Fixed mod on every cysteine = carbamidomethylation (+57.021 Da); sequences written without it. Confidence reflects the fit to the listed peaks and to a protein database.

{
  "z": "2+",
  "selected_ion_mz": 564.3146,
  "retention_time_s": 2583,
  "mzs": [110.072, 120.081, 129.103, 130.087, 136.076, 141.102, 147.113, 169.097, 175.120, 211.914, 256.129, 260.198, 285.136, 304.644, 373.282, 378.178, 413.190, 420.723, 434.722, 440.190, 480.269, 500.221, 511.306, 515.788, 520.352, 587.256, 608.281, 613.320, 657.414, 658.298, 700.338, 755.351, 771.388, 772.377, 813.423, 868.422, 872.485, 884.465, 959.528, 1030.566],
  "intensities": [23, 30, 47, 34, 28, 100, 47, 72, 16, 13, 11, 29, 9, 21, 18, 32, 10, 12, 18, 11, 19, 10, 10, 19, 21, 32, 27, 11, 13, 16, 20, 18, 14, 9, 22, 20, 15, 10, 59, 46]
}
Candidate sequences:
1. PASSQHFLLK (confidence 99%)
PTMs: none
Formula: C52H82N14O14
Calculated mass: 1126.6135 Da
Error: +1.0 ppm
Intensity explained: 76%
Bonds covered: 8 of 9
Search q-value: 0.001
Source protein: Leucine-rich repeat and fibronectin type-III domain-containing protein 4 (Lrfn4, D4ABX8)
Protein positions: 453-462
Organism: Rattus norvegicus
Residues the ladder does not order: S4-Q5
Assigned peaks:
m/z 110.072: imm(H)
m/z 120.081: imm(F)
m/z 129.103: y1-18
m/z 130.087: y1-17
m/z 141.102: a2
m/z 147.113: y1
m/z 169.097: b2
m/z 256.129: b3
m/z 260.198: y2
m/z 285.136: internal HF
m/z 304.644: b6^2+
m/z 373.282: y3
m/z 378.178: b7^2+
m/z 434.722: b8^2+
m/z 440.190: internal SSQH
m/z 480.269: y8^2+
m/z 511.306: internal HFLL
m/z 515.788: y9^2+
m/z 520.352: y4
m/z 608.281: b6
m/z 657.414: y5
m/z 755.351: b7
m/z 868.422: b8
m/z 959.528: y8
m/z 1030.566: y9

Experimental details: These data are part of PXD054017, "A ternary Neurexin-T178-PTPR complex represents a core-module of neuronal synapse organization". Species in the dataset: Mus musculus and Rattus norvegicus. Digestion: trypsin.